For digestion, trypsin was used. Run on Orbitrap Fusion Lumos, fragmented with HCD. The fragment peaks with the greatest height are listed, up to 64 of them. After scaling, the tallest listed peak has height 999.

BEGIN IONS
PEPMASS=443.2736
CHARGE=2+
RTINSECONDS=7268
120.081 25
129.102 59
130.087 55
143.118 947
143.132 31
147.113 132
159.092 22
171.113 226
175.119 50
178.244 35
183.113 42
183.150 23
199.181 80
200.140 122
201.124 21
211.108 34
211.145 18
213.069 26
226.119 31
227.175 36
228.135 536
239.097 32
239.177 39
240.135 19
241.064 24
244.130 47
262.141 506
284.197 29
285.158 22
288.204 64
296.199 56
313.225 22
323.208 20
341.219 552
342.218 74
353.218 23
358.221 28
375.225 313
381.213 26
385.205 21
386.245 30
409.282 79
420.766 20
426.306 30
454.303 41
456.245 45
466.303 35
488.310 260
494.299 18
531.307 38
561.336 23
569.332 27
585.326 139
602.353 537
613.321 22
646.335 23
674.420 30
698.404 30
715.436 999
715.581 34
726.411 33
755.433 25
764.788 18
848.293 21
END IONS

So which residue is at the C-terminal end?
Lysine [K].

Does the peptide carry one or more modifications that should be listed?
The answer is no.

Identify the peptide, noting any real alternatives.
GLLNLIDK [0.99]

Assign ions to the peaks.
y(1)-H2O at 129.102 | y(1)-NH3 at 130.087 | a(2) at 143.118 | y(1) at 147.113 | b(2) at 171.113 | internal LL-CO at 199.181 | internal LN-CO at 200.140 | internal LL at 227.175 | internal LN at 228.135 | y(2)-H2O at 244.130 | y(2) at 262.141 | b(3) at 284.197 | internal LLN at 341.219 | y(6)²⁺ at 358.221 | y(3) at 375.225 | b(4)-NH3 at 381.213 | internal LLNL at 454.303 | internal NLID at 456.245 | y(4) at 488.310 | b(5)-NH3 at 494.299 | y(5)-NH3 at 585.326 | y(5) at 602.353 | y(6)-NH3 at 698.404 | y(6) at 715.436

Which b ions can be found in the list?
b2 and b3.

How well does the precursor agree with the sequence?
With a calculated m/z of 443.2738, the error comes to -0.5 ppm.

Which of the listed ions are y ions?
y1, y2, y3, y4, y5 and y6.

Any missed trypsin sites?
None.